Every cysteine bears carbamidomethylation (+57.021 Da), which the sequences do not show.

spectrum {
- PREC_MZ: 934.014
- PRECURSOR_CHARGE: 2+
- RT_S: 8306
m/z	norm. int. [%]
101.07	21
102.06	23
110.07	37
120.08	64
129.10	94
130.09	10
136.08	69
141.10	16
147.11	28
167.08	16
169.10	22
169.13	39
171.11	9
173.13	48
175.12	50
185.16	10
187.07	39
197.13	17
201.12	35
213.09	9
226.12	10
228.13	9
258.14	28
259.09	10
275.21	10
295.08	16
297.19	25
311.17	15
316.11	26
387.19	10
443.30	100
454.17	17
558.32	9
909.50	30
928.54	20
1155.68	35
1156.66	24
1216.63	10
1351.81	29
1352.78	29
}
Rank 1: SLGEEPVGGLGSLLDPAKK, probability 0.99
PTMs: none; Chemical formula: C82H139N21O28; Calculated mass: 1866.0098 Da; Share of listed intensity explained: 47%; Cleavages seen: 9 of 18; Source protein: SH3 and multiple ankyrin repeat domains protein 3 (SHANK3, Q9BYB0); Order taken from the database: S1-L2, E5-V7, G8-L10, G11-L14, P16-A17
Labelled peaks: 147.11 (y1); 275.21 (y2); 443.30 (y4); 558.32 (y5); 928.54 (y9); 1155.68 (y12); 201.12 (b2); 258.14 (b3); 387.19 (b4); 129.10 (y1-H2O); 130.09 (y1-NH3); 173.13 (a2); 228.13 (internal GGL); 297.19 (internal PAK); 311.17 (internal PVGG); 316.11 (internal GEE); 102.06 (immonium E)

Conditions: The sample derives from Homo sapiens. Sample conditions: strain: primary human umbilical vein endothelial cells (HUVEC); material: cells; extract: nuclear protein fraction; treatment: untreated control; method: Q Exactive, data-dependent label-free. Proteins were digested with trypsin. Fragment ions were generated by HCD.